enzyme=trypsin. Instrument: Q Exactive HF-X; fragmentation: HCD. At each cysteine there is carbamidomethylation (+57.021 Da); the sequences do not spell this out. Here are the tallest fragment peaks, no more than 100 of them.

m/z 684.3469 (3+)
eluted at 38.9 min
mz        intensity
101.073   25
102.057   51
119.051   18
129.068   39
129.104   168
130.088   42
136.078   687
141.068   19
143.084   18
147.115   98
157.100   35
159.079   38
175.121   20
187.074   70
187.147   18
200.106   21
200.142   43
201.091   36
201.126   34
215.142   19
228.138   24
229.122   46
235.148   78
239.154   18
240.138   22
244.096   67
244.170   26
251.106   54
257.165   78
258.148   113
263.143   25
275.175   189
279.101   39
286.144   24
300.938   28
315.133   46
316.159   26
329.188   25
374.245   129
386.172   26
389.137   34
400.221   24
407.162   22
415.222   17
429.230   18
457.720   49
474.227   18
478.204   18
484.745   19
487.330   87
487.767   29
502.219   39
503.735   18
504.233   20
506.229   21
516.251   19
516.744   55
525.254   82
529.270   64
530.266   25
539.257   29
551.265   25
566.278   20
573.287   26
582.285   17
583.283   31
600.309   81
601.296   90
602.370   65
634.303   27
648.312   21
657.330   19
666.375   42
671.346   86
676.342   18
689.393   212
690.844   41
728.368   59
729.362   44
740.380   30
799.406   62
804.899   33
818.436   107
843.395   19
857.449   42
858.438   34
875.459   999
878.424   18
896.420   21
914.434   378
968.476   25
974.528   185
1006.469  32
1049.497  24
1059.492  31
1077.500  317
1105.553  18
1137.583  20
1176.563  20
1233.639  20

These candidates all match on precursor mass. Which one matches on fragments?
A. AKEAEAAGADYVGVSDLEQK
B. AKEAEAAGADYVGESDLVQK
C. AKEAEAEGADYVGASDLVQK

Which one? B, AKEAEAAGADYVGESDLVQK.

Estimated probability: 99%
Fragment ions:
immonium Q: 101.073
immonium E: 102.057
int AG: 129.068
y1-H2O: 129.104
y1-NH3: 130.088
immonium Y: 136.078
int AA: 143.084
y1: 147.115
int VG: 157.100
int AD-CO: 159.079
int AD: 187.074
int AAG: 200.106
b2: 200.142
int EA: 201.091
int DL-CO: 201.126
int VQ: 228.138
int DL: 229.122
int YV-CO: 235.148
int GAD: 244.096
y4 2+: 244.170
int DY-CO: 251.106
y2-H2O: 257.165
y2-NH3: 258.148
int YV: 263.143
y2: 275.175
int DY: 279.101
int VGE: 286.144
int AGAD: 315.133
b3: 329.188
y3: 374.245
int GESD: 389.137
b4: 400.221
int GADY: 407.162
int SDLV: 415.222
y8-H2O 2+: 429.230
b10 2+: 457.720
y4: 487.330
y9 2+: 487.767
b5: 529.270
b11 2+: 539.257
b6-NH3: 583.283
b6: 600.309
b7: 671.346
y6: 689.393
y13 2+: 690.844
b8: 728.368
b9: 799.406
y7: 818.436
y8-H2O: 857.449
y8-NH3: 858.438
y8: 875.459
b10-H2O: 896.420
b10: 914.434
y9: 974.528
b11-H2O: 1059.492
b11: 1077.500
b12: 1176.563